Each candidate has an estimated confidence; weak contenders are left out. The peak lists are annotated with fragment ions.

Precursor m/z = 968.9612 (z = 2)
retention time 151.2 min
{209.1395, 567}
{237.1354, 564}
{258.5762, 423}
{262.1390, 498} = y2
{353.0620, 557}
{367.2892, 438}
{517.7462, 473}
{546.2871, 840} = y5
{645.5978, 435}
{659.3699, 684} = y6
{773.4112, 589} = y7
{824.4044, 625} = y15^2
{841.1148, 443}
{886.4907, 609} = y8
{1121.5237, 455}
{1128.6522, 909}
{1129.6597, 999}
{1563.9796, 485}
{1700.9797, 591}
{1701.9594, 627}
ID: ASMPGMM[+15.9949]DTILNLGLNDK
How sure: 60%
Other candidates: ASMPGM[+15.9949]MDTILNLGLNDK (25%)
Positional isomers that this scan does not fully resolve.

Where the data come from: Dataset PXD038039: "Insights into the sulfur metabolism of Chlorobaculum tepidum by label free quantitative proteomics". The origin of the sample is Chlorobaculum tepidum TLS. Digestion of the proteins employed trypsin. The data were collected using HCD fragmentation.